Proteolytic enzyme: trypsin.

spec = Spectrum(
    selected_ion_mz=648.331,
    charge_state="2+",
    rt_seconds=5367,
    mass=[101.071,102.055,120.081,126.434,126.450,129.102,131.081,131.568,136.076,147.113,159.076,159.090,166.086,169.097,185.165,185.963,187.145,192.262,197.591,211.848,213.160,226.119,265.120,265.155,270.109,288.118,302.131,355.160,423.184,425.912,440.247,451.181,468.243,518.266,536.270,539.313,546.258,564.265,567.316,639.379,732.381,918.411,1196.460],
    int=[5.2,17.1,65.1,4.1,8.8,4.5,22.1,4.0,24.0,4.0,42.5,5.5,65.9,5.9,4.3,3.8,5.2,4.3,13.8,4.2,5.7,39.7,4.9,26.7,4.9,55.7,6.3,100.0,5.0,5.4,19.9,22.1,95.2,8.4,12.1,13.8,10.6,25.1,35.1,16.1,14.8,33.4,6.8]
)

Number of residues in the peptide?
Its length is 11 residues.

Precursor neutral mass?
A neutral mass of 1294.647 Da follows from (m/z − 1.00728) × 2.

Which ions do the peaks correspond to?
imm Q (101.071); imm E (102.055); imm F (120.081); a2 (131.081); imm Y (136.076); b2 (159.076); y1 (166.086); internal LV-CO (185.165); internal LV (213.160); internal PQ (226.119); y2 (265.155); b3-H2O (270.109); b3 (288.118); internal PQE (355.160); a4 (423.184); b4 (451.181); internal LPQE (468.243); a5 (536.270); b5-H2O (546.258); b5 (564.265); internal PQELV (567.316); y6 (732.381); b8 (918.411)

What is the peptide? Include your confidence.
SAEYLPQELVF [secure, 99%]

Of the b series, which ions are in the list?
b2, b3, b4, b5 and b8.

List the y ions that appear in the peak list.
y1, y2 and y6.

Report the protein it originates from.
Glutamate decarboxylase (SMACR_12755, A0A8S8ZNC3), residues 316 to 326.